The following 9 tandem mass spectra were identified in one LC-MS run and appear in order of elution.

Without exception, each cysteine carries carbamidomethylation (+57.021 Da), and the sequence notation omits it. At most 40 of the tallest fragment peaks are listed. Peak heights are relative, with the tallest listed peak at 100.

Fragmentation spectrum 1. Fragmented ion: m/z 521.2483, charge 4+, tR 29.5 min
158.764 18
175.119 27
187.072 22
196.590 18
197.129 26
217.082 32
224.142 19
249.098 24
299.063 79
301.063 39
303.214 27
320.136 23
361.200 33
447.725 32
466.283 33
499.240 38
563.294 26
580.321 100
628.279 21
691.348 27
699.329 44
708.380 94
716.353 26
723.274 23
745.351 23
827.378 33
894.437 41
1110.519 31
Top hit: QLHHEAQQSEGEQNYRK
P(correct): 0.90
Theoretical neutral mass: 2080.9675 Da
Error: -1.6 ppm
Cleavages seen: 6 of 16
Protein: Mismatch repair endonuclease PMS2 (PMS2, P54278)
Species: Homo sapiens
Order not fixed by the main ion series: Q1-A6, S9-E10, G11-E12, N14-Y15, R16-K17
Annotated peaks:
* 187.072 = internal EG
* 217.082 = internal SE
* 224.142 = b2-H2O+
* 303.214 = y2+
* 361.200 = b3-H2O+
* 447.725 = y7++
* 499.240 = b4-NH3+
* 563.294 = y4-NH3+
* 580.321 = y4+
* 628.279 = b5-NH3+
* 691.348 = y5-NH3+
* 699.329 = b6-NH3+
* 708.380 = y5+
* 716.353 = b6+
* 827.378 = b7-NH3+
* 894.437 = y7+
* 1110.519 = y9+

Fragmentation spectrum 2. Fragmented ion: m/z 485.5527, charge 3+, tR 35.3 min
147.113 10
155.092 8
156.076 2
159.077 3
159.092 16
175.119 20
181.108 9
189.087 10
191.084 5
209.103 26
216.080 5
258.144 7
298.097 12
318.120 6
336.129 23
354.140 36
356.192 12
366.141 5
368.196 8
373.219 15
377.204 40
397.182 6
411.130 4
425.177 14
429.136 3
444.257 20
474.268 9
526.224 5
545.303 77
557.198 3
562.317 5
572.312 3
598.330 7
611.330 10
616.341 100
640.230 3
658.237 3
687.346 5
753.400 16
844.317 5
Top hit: HCMQTWHAQQK
P(correct): 0.90
Theoretical neutral mass: 1453.6343 Da
Error: +1.3 ppm
Cleavages seen: 7 of 10
Protein: Rho guanine nucleotide exchange factor 17 (ARHGEF17, Q96PE2)
Species: Homo sapiens
Order not fixed by the main ion series: H1-C2, A8-Q10
Annotated peaks:
* 147.113 = y1+
* 159.092 = immonium W
* 258.144 = y2-NH3+
* 298.097 = b2+
* 411.130 = b3-H2O+
* 429.136 = b3+
* 474.268 = y4+
* 557.198 = b4+
* 611.330 = y5+
* 640.230 = b5-H2O+
* 658.237 = b5+
* 844.317 = b6+

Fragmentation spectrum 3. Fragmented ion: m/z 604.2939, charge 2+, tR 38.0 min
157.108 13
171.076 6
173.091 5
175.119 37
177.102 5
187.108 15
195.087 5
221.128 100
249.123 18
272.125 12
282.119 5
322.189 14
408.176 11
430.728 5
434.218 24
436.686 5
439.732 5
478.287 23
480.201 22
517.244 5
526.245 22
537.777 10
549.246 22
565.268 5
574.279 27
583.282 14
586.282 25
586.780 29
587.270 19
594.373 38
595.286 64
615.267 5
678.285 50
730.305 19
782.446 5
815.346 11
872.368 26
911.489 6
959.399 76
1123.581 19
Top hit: DVDREDRFR
P(correct): 0.99
Theoretical neutral mass: 1206.5741 Da
Error: -0.7 ppm
Cleavages seen: 5 of 8
Protein: Eukaryotic translation initiation factor 3 subunit A (EIF3A, Q14152)
Species: Homo sapiens
Order not fixed by the main ion series: D1-D3, R4-E5
Annotated peaks:
* 157.108 = y1-H2O+
* 175.119 = y1+
* 187.108 = a2+
* 322.189 = y2+
* 430.728 = y6-H2O++
* 439.732 = y6++
* 478.287 = y3+
* 517.244 = b8++
* 537.777 = y8-H2O++
* 595.286 = parent-H2O++
* 615.267 = b5+
* 730.305 = b6+

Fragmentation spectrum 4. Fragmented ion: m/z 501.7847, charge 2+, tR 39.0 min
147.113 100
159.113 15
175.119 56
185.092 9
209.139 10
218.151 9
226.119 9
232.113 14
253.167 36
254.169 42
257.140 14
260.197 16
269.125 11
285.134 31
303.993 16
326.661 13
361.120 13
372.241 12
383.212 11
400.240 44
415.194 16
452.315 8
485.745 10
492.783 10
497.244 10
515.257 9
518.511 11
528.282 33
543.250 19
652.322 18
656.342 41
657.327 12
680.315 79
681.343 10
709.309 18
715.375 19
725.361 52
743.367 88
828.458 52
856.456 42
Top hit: EREIQSLK
P(correct): 0.95
Theoretical neutral mass: 1001.5506 Da
Error: +4.3 ppm
Cleavages seen: 5 of 7
Protein: Golgin subfamily A member 3 (GOLGA3, Q08378)
Species: Homo sapiens
Order not fixed by the main ion series: E1-E3
Annotated peaks:
* 147.113 = y1+
* 260.197 = y2+
* 269.125 = b2-NH3+
* 415.194 = b3+
* 492.783 = parent-H2O++
* 528.282 = b4+
* 656.342 = b5+
* 715.375 = a6+
* 725.361 = b6-H2O+
* 743.367 = b6+
* 828.458 = a7+
* 856.456 = b7+

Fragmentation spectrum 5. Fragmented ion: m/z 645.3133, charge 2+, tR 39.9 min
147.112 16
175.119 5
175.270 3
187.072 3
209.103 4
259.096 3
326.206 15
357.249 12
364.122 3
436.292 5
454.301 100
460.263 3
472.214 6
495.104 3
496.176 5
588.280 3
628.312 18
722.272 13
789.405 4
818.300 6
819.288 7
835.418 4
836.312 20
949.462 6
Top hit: NPENHEDPPLK
P(correct): 0.99
Theoretical neutral mass: 1288.6048 Da
Error: +5.6 ppm
Cleavages seen: 6 of 10
Protein: tRNA (guanine(37)-N(1))-methyltransferase (TRMT5, Q32P41)
Species: Homo sapiens
Order not fixed by the main ion series: P2-E3, H5-D7, P9-L10
Annotated peaks:
* 147.112 = y1+
* 357.249 = y3+
* 436.292 = y4-H2O+
* 454.301 = y4+
* 496.176 = internal NHED
* 588.280 = y10++
* 722.272 = internal PENHED
* 818.300 = b7-H2O+
* 819.288 = b7-NH3+
* 835.418 = y7+
* 836.312 = b7+
* 949.462 = y8+

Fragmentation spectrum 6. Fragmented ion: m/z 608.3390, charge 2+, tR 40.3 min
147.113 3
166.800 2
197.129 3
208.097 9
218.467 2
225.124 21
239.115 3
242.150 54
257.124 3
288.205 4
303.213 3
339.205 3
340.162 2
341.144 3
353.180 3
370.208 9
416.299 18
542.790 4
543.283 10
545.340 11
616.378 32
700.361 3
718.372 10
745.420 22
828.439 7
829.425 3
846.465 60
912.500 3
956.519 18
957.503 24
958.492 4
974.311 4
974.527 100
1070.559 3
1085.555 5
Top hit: LQQTEAELRK
P(correct): 0.99
Theoretical neutral mass: 1214.6619 Da
Error: +1.3 ppm
Cleavages seen: 8 of 9
Protein: Valine--tRNA ligase (VARS1, P26640)
Species: Homo sapiens
Order not fixed by the main ion series: L1-Q2
Annotated peaks:
* 147.113 = y1+
* 225.124 = b2-NH3+
* 242.150 = b2+
* 257.124 = internal QQ
* 303.213 = y2+
* 353.180 = b3-NH3+
* 370.208 = b3+
* 416.299 = y3+
* 542.790 = y9-H2O++
* 543.283 = y9-NH3++
* 545.340 = y4+
* 616.378 = y5+
* 745.420 = y6+
* 846.465 = y7+
* 956.519 = y8-H2O+
* 957.503 = y8-NH3+
* 974.527 = y8+
* 1085.555 = y9-NH3+

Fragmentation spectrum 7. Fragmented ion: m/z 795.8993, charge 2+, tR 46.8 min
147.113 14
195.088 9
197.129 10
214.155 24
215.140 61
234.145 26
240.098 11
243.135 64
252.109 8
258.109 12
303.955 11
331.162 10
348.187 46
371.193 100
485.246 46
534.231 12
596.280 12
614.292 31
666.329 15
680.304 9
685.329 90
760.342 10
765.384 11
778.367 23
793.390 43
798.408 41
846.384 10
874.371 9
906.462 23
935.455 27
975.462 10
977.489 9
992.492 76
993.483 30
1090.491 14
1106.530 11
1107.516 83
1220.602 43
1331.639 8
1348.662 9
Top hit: LEQIDGHIAEHNSK
P(correct): 0.99
Theoretical neutral mass: 1589.7798 Da
Error: +2.7 ppm
Cleavages seen: 12 of 13
Protein: Structural maintenance of chromosomes protein 4 (SMC4, Q9NTJ3)
Species: Homo sapiens
Order not fixed by the main ion series: L1-E2
Annotated peaks:
* 147.113 = y1+
* 195.088 = internal GH
* 215.140 = a2+
* 234.145 = y2+
* 240.098 = internal EQ-H2O
* 243.135 = b2+
* 252.109 = internal HN
* 258.109 = internal EQ
* 331.162 = y3-NH3+
* 348.187 = y3+
* 371.193 = b3+
* 485.246 = y4+
* 596.280 = y5-H2O+
* 614.292 = y5+
* 666.329 = y12-NH3++
* 685.329 = y6+
* 765.384 = a7+
* 793.390 = b7+
* 798.408 = y7+
* 906.462 = b8+
* 935.455 = y8+
* 975.462 = y9-NH3+
* 977.489 = b9+
* 992.492 = y9+
* 1090.491 = y10-NH3+
* 1106.530 = b10+
* 1107.516 = y10+
* 1220.602 = y11+
* 1331.639 = y12-NH3+
* 1348.662 = y12+

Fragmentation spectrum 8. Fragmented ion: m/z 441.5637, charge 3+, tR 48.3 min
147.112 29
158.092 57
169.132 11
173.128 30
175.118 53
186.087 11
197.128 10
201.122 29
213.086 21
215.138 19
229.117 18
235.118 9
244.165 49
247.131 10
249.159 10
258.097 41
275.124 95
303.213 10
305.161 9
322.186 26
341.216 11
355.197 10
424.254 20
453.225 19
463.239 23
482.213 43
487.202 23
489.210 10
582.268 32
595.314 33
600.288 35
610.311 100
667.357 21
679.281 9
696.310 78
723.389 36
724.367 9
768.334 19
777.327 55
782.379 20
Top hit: HHPDLIFCRK
P(correct): 0.99
Theoretical neutral mass: 1321.6714 Da
Error: -1.6 ppm
Cleavages seen: 7 of 9
Protein: PHD finger-like domain-containing protein 5A (PHF5A, Q7RTV0)
Species: Homo sapiens
Order not fixed by the main ion series: P3-D4
Annotated peaks:
* 147.112 = y1+
* 247.131 = a2+
* 275.124 = b2+
* 303.213 = y2+
* 463.239 = y3+
* 487.202 = b4+
* 600.288 = b5+
* 610.311 = y4+
* 723.389 = y5+

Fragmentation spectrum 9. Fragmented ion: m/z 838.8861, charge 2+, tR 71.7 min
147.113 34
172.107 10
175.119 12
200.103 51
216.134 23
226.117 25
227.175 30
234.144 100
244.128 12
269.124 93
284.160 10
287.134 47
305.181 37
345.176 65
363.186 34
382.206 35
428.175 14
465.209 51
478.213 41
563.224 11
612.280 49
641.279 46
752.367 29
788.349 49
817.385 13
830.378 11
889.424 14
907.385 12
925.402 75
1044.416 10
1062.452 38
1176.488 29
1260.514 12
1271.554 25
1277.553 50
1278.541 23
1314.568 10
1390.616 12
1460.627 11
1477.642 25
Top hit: LYCICKTPYDESK
P(correct): 0.90
Theoretical neutral mass: 1675.7586 Da
Error: -0.6 ppm
Cleavages seen: 5 of 12
Protein: Nucleosome-remodeling factor subunit BPTF (BPTF, Q12830)
Species: Homo sapiens
Order not fixed by the main ion series: L1-P8
Annotated peaks:
* 147.113 = y1+
* 216.134 = y2-H2O+
* 234.144 = y2+
* 345.176 = y3-H2O+
* 363.186 = y3+
* 478.213 = y4+
* 612.280 = y10-NH3++
* 641.279 = y5+
* 830.378 = parent-NH3++

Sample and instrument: Biological source: Homo sapiens. Tryptic digests of meningeal cells; about 3 µg peptides on an Ultimate 3000 RSLCnano with in-house C18 column and 140 min gradient, coupled to a Q Exactive HF; data-dependent top-16 acquisition, positive mode, HCD. The protease used was trypsin. Mass spectrometer: Q Exactive HF.